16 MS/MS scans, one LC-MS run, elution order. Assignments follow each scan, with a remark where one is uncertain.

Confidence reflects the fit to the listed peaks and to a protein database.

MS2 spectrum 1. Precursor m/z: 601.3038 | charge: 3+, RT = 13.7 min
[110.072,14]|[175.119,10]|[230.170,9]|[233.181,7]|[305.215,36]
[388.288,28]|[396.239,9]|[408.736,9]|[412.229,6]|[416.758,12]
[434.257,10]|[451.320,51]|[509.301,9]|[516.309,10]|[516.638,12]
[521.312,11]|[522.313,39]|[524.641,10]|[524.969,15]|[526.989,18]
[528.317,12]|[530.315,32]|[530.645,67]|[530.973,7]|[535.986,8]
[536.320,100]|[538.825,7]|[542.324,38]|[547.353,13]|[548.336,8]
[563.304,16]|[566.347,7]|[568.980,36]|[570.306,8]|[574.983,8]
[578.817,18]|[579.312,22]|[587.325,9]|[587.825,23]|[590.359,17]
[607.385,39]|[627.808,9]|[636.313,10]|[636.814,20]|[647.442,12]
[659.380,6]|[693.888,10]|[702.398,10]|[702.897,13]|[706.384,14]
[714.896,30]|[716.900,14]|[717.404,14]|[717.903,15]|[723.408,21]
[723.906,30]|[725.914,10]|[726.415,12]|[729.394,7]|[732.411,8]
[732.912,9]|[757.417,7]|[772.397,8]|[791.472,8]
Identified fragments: none made
Interpretation: unidentified

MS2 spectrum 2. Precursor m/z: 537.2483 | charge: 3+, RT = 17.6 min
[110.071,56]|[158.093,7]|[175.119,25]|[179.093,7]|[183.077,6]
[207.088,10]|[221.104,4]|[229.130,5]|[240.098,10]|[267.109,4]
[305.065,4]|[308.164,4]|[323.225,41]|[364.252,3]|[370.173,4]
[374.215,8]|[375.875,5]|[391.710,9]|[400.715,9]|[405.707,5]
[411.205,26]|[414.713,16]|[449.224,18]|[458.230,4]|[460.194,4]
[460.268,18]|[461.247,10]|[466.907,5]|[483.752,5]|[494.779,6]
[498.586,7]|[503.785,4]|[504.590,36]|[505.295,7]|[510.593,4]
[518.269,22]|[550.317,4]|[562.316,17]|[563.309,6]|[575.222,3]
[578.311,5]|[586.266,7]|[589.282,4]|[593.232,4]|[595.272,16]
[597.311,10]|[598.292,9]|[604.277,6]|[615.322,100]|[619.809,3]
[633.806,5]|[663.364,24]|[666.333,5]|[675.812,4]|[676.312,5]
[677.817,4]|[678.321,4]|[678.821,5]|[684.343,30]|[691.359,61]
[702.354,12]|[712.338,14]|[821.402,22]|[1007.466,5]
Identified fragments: none made
Interpretation: unidentified

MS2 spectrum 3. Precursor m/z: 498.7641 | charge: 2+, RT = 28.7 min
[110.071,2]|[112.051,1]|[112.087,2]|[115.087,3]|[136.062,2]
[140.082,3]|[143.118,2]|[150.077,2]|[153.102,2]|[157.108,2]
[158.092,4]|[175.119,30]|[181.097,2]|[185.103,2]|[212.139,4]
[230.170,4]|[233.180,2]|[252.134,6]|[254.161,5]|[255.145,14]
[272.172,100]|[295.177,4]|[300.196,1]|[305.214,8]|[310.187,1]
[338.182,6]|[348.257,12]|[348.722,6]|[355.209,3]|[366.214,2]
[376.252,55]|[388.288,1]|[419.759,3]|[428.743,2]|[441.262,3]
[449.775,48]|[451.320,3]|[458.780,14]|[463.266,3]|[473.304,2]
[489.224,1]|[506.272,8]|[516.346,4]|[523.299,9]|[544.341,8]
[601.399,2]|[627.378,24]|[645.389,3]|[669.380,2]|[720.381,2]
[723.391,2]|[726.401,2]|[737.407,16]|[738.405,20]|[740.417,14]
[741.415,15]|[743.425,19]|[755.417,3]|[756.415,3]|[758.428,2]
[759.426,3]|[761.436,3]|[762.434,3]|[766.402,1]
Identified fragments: none made
Interpretation: unassigned

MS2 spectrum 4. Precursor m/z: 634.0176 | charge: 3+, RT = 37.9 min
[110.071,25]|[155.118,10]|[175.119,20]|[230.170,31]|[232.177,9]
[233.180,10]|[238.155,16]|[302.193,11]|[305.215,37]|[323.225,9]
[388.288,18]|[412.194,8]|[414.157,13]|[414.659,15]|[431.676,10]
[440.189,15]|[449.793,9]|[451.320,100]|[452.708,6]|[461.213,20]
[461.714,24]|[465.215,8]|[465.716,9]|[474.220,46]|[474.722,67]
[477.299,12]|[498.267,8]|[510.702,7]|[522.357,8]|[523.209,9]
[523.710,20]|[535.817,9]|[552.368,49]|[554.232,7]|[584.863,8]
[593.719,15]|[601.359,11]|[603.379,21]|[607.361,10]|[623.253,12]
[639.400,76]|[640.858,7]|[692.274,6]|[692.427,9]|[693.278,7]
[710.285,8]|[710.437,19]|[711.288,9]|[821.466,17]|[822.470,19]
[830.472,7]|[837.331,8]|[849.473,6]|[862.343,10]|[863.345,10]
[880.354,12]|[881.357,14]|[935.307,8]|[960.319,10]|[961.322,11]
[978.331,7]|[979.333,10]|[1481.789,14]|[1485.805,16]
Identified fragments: none made
Interpretation: no peptide assigned

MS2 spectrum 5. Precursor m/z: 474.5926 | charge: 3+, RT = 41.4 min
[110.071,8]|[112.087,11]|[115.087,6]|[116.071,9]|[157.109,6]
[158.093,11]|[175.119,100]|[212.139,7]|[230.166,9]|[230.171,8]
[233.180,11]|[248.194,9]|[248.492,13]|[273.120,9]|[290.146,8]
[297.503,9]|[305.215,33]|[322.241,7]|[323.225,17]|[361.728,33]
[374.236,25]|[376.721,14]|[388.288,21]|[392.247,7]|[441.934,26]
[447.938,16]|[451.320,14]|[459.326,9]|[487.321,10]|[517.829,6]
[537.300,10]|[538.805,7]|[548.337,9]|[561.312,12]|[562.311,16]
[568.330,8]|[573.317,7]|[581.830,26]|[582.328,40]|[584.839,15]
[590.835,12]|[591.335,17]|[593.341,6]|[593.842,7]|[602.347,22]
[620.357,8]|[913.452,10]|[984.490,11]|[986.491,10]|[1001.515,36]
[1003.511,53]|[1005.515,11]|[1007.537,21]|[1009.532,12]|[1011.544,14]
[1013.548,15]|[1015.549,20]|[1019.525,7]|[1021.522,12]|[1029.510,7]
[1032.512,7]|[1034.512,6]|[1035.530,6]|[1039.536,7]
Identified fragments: none made
Interpretation: no reliable match

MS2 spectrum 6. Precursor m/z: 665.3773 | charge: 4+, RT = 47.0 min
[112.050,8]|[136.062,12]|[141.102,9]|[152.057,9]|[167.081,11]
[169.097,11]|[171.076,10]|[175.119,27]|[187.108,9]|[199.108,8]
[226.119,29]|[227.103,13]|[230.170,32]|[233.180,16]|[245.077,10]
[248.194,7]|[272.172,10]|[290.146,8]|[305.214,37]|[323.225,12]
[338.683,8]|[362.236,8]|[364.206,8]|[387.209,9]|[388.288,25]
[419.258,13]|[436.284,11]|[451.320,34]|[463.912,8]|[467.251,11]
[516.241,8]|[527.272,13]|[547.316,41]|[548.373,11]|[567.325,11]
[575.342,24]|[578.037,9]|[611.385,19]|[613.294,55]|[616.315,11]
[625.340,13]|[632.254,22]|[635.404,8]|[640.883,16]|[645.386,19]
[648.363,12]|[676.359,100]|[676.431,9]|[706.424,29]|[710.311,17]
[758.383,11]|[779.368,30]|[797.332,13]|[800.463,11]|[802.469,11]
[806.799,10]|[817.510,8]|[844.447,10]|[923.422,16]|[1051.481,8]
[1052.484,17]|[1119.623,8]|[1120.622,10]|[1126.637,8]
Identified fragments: none made
Interpretation: not identified

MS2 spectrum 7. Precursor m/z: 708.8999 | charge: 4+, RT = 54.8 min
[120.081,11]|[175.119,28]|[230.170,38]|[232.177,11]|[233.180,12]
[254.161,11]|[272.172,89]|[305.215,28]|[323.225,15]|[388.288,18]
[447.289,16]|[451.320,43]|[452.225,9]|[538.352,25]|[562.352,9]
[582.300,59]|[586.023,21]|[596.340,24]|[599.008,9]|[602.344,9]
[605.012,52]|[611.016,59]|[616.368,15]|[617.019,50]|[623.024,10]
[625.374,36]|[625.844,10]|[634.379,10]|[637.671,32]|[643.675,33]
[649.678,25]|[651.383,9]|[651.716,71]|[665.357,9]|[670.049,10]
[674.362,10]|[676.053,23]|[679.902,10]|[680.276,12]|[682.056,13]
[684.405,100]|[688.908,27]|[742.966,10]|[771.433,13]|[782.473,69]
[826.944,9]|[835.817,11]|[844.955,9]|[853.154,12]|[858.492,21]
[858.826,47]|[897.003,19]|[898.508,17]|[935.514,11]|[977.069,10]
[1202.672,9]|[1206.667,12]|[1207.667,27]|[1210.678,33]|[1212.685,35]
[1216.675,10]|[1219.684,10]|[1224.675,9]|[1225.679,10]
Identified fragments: none made
Interpretation: no peptide assigned

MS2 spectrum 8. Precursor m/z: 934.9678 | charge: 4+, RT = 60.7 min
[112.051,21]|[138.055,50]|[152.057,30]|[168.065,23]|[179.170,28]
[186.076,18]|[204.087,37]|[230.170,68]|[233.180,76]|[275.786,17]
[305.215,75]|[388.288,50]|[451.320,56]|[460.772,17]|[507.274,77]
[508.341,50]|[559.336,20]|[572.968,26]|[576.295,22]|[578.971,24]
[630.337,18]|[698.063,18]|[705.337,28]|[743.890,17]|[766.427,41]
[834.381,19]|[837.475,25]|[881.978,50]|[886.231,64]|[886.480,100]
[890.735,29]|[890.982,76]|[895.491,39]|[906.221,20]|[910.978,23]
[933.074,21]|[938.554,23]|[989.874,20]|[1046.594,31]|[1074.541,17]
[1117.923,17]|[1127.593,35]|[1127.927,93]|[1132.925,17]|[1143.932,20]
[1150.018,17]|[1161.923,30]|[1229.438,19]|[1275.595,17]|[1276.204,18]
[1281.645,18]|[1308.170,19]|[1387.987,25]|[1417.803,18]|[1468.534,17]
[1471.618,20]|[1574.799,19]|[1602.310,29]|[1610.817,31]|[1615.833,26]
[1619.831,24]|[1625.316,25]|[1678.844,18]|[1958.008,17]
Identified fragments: none made
Interpretation: unknown

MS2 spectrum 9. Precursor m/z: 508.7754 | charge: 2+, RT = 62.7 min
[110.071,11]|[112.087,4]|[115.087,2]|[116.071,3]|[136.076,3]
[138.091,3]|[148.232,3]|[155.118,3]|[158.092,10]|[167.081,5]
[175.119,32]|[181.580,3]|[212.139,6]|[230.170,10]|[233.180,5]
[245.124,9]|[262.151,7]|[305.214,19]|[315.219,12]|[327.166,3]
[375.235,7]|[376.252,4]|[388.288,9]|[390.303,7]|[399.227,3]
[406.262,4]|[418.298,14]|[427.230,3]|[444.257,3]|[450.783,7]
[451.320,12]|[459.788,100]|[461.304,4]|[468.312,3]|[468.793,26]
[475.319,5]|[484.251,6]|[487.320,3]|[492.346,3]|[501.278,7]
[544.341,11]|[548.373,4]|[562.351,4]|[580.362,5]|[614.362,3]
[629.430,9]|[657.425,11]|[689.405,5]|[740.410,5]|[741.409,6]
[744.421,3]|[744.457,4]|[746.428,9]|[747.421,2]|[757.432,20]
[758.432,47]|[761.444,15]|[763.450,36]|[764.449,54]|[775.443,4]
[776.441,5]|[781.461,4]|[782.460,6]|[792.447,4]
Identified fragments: none made
Interpretation: no confident match

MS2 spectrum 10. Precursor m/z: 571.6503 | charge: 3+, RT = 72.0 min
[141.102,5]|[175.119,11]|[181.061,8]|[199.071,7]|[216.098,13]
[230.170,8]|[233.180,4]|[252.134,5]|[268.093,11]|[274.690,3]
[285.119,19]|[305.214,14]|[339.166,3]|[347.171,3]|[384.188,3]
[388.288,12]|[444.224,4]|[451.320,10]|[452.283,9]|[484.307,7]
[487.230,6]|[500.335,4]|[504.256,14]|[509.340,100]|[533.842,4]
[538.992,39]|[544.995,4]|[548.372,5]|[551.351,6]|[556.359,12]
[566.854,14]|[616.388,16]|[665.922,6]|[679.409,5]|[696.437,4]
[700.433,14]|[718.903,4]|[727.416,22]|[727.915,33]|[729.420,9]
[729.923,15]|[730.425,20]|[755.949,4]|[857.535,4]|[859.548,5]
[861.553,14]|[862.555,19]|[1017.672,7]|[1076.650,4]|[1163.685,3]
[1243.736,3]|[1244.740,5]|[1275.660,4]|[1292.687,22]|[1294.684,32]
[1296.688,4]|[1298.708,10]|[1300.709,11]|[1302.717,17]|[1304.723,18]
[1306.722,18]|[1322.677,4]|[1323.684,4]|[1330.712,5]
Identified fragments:
ion	m/z
y1	175.12
b1	452.28
b2	551.35
b3	679.41
b4(2+)	556.36
y4-98	504.26
y7-98	1163.69
prec-98(3+)	538.99
tag ion	305.21
Interpretation: (tmtpro)-FVQK(tmtpro)PYS(ph)R
Estimated probability: 60%
Other contenders: anything else (40%)

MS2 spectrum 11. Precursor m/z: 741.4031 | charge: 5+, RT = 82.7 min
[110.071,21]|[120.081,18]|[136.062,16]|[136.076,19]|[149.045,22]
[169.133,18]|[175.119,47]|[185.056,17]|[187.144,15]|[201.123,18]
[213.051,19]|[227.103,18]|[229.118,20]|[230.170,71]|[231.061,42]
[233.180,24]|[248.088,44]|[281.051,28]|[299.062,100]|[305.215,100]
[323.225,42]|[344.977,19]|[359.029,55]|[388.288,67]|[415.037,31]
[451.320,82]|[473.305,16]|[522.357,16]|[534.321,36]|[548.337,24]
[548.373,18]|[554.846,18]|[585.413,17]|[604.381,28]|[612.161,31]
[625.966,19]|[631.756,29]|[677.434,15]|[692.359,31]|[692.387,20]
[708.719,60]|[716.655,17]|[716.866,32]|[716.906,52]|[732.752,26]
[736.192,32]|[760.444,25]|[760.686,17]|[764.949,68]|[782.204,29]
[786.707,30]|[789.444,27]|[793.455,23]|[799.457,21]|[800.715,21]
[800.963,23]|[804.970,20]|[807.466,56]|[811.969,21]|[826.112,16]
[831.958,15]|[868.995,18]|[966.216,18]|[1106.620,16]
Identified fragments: none made
Interpretation: none found

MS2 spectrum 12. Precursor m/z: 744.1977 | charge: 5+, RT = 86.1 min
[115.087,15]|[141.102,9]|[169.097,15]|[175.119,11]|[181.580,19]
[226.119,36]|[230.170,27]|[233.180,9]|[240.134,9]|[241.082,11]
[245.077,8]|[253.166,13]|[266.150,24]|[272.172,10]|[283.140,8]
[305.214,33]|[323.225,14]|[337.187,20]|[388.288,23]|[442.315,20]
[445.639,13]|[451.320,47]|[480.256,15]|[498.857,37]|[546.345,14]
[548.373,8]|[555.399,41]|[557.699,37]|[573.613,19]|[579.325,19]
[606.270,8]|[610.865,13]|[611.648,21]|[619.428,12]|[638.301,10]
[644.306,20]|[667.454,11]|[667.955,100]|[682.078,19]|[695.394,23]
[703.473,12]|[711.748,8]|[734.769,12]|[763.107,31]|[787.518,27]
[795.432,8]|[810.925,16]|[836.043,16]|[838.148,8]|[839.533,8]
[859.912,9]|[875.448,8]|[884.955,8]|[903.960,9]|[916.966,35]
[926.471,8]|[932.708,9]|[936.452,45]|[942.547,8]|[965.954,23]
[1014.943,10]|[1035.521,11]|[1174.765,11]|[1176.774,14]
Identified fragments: none made
Interpretation: not identified

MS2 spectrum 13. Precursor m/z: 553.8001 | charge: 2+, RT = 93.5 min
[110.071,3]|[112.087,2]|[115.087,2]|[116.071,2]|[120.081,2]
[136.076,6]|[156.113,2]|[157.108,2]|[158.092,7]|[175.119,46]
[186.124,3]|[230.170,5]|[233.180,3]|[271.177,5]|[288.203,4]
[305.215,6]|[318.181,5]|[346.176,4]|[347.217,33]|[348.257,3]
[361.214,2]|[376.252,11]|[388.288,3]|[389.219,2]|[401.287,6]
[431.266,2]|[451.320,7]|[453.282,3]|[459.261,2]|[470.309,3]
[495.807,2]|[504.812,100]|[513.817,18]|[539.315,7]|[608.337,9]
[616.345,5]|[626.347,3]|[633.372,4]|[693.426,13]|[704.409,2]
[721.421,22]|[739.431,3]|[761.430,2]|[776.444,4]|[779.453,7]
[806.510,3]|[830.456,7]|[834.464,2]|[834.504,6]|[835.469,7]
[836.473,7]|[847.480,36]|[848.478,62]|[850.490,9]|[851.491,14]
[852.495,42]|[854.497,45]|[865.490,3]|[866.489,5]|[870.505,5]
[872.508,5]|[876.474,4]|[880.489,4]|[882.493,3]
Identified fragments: none made
Interpretation: no peptide assigned

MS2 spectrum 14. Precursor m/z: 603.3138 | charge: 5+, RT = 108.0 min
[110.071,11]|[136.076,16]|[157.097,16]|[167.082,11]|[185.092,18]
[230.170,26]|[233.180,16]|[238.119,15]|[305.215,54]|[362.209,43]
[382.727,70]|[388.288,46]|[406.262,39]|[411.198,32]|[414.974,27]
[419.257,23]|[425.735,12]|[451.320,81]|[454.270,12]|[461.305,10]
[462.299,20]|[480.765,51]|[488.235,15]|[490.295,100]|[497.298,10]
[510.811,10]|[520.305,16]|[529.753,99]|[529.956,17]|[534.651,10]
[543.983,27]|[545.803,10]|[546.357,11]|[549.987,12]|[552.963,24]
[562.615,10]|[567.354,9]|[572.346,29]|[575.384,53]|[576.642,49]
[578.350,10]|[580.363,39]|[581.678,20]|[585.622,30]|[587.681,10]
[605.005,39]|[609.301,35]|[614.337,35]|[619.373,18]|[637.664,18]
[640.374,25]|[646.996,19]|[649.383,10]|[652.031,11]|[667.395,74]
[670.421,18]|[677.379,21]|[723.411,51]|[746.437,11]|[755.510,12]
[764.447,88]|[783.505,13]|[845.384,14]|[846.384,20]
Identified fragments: none made
Interpretation: unassigned

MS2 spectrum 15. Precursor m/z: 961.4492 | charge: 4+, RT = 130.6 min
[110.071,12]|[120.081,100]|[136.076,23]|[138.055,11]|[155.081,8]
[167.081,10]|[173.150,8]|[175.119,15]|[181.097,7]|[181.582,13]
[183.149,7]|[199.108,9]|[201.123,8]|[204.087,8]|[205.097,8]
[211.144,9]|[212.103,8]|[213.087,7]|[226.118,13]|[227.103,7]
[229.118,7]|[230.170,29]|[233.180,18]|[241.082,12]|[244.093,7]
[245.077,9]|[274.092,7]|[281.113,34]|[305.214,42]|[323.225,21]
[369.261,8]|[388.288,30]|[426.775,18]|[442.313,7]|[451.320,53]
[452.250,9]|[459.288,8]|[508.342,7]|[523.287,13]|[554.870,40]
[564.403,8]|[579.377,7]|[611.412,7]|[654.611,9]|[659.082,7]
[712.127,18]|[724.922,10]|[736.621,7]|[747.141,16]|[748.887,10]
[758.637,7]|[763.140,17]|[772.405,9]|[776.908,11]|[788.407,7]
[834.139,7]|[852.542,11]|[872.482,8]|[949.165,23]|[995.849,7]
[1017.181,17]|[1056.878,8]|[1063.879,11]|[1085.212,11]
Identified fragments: none made
Interpretation: not identified

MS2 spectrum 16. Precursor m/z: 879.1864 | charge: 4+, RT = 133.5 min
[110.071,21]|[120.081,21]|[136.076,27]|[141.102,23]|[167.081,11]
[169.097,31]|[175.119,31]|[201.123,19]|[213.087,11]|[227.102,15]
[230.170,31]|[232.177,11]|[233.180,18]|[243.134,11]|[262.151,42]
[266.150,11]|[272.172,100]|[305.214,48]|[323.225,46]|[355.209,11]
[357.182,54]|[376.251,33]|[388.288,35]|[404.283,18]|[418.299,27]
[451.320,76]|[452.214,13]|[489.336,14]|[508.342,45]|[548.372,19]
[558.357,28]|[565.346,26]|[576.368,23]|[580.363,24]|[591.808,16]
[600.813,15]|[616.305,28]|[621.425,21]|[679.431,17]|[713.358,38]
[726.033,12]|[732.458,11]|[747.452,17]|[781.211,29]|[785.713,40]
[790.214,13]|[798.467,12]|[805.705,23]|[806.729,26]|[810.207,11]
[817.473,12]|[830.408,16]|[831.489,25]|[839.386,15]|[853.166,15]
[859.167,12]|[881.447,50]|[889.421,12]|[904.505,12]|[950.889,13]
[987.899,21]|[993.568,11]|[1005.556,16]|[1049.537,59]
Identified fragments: none made
Interpretation: no confident match

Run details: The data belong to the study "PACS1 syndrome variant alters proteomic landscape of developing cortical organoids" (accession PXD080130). The sample originates from Homo sapiens. The sample: material: cortical organoids. Cleaved with trypsin. Fragmentation by HCD; spectra measured on Orbitrap Fusion Lumos.